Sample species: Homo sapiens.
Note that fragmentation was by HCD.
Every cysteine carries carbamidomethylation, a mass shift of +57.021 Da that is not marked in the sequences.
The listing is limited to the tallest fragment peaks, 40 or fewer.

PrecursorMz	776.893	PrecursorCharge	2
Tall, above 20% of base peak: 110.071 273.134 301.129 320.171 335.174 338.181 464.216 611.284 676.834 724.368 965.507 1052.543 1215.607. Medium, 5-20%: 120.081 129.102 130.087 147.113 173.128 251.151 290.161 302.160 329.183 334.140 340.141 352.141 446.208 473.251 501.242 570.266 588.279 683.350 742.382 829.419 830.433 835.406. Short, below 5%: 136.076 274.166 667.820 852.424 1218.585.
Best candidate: SLHYSLQLFEGMK 99%
Chemical formula: C71H109N17O20S; Matched intensity: 94%; Cleavages seen: 10 of 12; Protein match: Branched-chain-amino-acid aminotransferase, mitochondrial (BCAT2, O15382); Location: 94-106; Precursor neutral mass: 1551.771 Da; Residues whose order the peaks leave open: S1-L2, G11-M12
Peak assignments: 147.113 = y1 | 335.174 = y3 | 464.216 = y4 | 611.284 = y5 | 724.368 = y6 | 852.424 = y7 | 965.507 = y8 | 1052.543 = y9 | 1215.607 = y10 | 676.834 = y11²⁺ | 338.181 = b3 | 501.242 = b4 | 588.279 = b5 | 829.419 = b7 | 129.102 = y1-H2O | 130.087 = y1-NH3 | 446.208 = y4-H2O | 835.406 = y7-NH3 | 320.171 = b3-H2O | 570.266 = b5-H2O | 683.350 = b6-H2O | 173.128 = a2 | 473.251 = a4 | 251.151 = internal LH | 273.134 = internal HY-CO | 301.129 = internal HY | 329.183 = internal SLQ | 334.140 = internal FEG | 110.071 = Imm-H | 120.081 = Imm-F | 136.076 = Imm-Y